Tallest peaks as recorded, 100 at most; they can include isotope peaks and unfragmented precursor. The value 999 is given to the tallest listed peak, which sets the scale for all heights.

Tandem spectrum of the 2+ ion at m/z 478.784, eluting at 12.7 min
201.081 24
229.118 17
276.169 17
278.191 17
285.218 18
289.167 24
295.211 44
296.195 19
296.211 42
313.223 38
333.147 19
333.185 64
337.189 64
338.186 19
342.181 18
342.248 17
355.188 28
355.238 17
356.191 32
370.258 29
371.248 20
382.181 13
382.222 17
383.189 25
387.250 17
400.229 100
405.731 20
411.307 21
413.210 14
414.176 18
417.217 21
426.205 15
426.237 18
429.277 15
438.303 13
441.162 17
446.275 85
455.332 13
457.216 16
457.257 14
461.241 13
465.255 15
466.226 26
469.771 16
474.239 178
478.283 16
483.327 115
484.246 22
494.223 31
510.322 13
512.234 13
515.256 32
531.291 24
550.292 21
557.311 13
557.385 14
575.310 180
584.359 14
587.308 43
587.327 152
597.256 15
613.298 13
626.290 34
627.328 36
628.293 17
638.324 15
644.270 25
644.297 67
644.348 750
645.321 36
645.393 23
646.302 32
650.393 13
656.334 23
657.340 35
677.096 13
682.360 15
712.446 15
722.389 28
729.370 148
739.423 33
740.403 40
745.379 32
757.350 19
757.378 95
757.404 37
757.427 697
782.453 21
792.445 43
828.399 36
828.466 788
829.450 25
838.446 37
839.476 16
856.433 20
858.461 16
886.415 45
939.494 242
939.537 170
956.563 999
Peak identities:
| m/z | ion |
|---|---|
| 289.167 | y3 |
| 417.217 | y4 |
| 474.239 | y5 |
| 587.327 | y6 |
| 644.348 | y7 |
| 757.427 | y8 |
| 828.466 | y9 |
| 313.223 | b3 |
| 483.327 | b5 |
| 782.453 | b9 |
| 457.216 | y5-NH3 |
| 627.328 | y7-NH3 |
| 740.403 | y8-NH3 |
| 295.211 | b3-H2O |
| 296.195 | b3-NH3 |
| 650.393 | b7-H2O |
| 455.332 | a5 |
| 469.771 | precursor-H2O++ |
| 956.563 | precursor |
| 356.191 | internal GLGQ |
First choice: KALGLGQGGR
Chance of being right: 99%
Mods: none
Molecular formula: C40H73N15O12
Calculated mass: 955.5563 Da
Bond coverage: 8 of 9
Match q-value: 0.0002
From protein: ROS/MUCR transcriptional regulator MucR1 (mucR1, A0A0H3C569)
Protein positions: 123-132
Taxon: Caulobacter vibrioides
Termini: one end was not made by the enzyme
Order not shown by the fragments: none

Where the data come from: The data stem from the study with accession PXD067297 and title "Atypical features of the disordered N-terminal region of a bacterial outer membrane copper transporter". Source species: Caulobacter vibrioides NA1000. Conditions of this sample: strain: NA1000; medium: PYE. Protein cleavage by trypsin. These spectra were measured on timsTOF Pro.